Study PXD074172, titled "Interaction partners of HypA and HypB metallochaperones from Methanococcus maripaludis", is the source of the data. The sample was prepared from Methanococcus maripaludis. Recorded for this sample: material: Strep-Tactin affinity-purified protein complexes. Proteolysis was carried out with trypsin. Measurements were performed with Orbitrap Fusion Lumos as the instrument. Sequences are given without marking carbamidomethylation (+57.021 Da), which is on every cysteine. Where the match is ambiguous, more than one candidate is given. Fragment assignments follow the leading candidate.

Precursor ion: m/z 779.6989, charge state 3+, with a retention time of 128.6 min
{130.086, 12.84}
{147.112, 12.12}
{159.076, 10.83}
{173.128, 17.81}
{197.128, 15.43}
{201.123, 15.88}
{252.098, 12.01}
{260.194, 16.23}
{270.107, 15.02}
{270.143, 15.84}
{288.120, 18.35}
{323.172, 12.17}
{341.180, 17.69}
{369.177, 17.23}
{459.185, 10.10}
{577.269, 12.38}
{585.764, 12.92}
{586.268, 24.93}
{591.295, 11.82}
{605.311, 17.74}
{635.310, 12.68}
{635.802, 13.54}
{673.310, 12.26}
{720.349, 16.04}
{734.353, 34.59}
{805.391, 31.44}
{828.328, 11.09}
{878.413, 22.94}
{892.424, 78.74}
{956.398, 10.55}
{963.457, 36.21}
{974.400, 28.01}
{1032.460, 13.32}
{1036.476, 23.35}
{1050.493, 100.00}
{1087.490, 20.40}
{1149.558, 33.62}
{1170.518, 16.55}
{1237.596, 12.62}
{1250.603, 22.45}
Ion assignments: none
Best hit: not identified
Observed mass: 2336.075 Da